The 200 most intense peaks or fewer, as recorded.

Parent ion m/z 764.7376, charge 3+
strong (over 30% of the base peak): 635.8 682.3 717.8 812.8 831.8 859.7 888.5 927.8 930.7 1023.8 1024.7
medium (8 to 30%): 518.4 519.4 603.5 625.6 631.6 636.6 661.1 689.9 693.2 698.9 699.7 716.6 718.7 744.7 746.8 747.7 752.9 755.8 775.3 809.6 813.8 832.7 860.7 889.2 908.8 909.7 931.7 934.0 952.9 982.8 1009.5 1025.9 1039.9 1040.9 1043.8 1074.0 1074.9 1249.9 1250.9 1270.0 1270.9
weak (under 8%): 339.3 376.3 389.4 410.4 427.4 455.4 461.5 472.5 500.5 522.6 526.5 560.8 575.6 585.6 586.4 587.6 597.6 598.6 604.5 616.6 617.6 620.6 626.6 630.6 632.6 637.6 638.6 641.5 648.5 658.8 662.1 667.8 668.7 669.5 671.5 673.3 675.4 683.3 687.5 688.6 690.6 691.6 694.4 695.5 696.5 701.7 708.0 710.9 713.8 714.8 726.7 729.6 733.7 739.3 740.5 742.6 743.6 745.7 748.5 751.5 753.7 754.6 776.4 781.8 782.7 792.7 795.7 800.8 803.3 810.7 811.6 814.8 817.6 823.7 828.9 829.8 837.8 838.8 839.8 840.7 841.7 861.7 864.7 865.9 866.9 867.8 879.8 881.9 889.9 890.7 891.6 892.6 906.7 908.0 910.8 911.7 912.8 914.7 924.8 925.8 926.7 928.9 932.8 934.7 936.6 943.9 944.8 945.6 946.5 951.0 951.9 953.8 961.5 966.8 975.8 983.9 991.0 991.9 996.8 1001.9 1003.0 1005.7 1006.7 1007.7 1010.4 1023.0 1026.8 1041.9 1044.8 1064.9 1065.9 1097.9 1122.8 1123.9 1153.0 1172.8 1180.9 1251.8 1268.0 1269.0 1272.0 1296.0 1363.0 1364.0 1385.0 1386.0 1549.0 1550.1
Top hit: QLNAPLGDVDPEIADIIELEK
P(correct): 99%
Modified residues: none; Error: +0.6 ppm; Cleavages seen: 13 of 20; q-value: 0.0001; Neutral mass: 2291.191 Da
Peak identities: 389.4 y3 +LEK, 518.4 y4 +E, 631.6 y5 +I, 744.7 y6 +I, 859.7 y7 +D, 930.7 y8 +A, 1043.8 y9 +I, 1172.8 y10 +E, 1270.0 y11 +P, 635.8 y11(2+), 1385.0 y12 +D, 693.2 y12(2+), 934.0 y17(2+), 427.4 b4, 809.6 b8, 908.8 b9 +V, 1023.8 b10 +D, 1249.9 b12 +PE, 625.6 b12(2+), 682.3 b13(2+) +I, 717.8 b14(2+) +A, 1549.0 b15 +D, 775.3 b15(2+), 831.8 b16(2+) +I, 888.5 b17(2+) +I, 952.9 b18(2+) +E, 1009.5 b19(2+) +L, 1074.0 b20(2+) or y20-18(2+), 519.4 y4 iso1, 632.6 y5 iso1, 745.7 y6 iso1, 810.7 b8 iso1, 860.7 y7 iso1, 909.7 b9 iso1, 931.7 y8 iso1, 1024.7 b10 iso1, 1044.8 y9 iso1, 1250.9 b12 iso1, 1270.9 y11 iso1, 1386.0 y12 iso1, 1550.1 b15 iso1

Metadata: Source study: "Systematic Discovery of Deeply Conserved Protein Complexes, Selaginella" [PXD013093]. Source species: Selaginella moellendorffii. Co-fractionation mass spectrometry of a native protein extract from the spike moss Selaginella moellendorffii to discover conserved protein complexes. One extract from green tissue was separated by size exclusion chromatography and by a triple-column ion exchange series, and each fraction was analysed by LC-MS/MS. Native extract in Tris/NaCl/NP40 buffer; SEC or triple-column ion exchange (PolyWax, PolyWax, PolyCAT) HPLC fractionation; SP3 or ultrafiltration buffer exchange, reduction/alkylation, trypsin digest, C18 desalting; 75 min data-dependent LC-MS/MS on Orbitrap Fusion/Lumos. The sample: run type: fraction series; material: green tissue; extract: native protein extract, size exclusion chromatography; fraction: SEC fraction 20. Peptides were produced with trypsin as the protease. Instrument of acquisition: Orbitrap Fusion Lumos. Fragment masses are of low resolution, good to about 0.5 m/z.